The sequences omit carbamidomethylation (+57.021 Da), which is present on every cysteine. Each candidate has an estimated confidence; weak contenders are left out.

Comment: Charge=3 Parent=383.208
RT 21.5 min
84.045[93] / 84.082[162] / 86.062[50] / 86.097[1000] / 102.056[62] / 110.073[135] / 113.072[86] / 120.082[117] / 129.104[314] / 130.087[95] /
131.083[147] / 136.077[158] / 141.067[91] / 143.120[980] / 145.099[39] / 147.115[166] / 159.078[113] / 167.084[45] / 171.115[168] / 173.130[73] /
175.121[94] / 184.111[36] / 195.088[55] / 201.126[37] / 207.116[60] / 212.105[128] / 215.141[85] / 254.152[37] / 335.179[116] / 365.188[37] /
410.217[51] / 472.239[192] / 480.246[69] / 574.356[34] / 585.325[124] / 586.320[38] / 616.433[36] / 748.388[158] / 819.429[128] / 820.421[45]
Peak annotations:
y1 +K 147.12
y3 +GM 335.18
y4 +H 472.24
y5 +I 585.33
y6 +Y 748.39
y7 +A 819.43
y7^2 410.22
b2 +GL 171.12
y1-H2O 129.10
y1-NH3 130.09
y9-H2O^2 480.25
a2 143.12
internal-GT-CO 131.08
internal-GT-H2O 141.07
internal-GT 159.08
internal-HG 195.09
imm K-NH3 84.08
imm L/I 86.10
imm H 110.07
imm Y 136.08
Candidate peptides:
* GLGTAYIHGMK | 99%
Monoisotopic mass: 1146.5856 Da
Matched intensity: 78%
Residues whose order the peaks leave open: G1-L2, G3-T4, G9-M10

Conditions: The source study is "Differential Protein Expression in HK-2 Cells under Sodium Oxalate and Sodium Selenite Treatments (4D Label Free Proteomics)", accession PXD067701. Organism: Homo sapiens. Sample details: strain: HK-2; material: cells. enzyme=trypsin. Fragmentation: HCD; instrument: Q Exactive.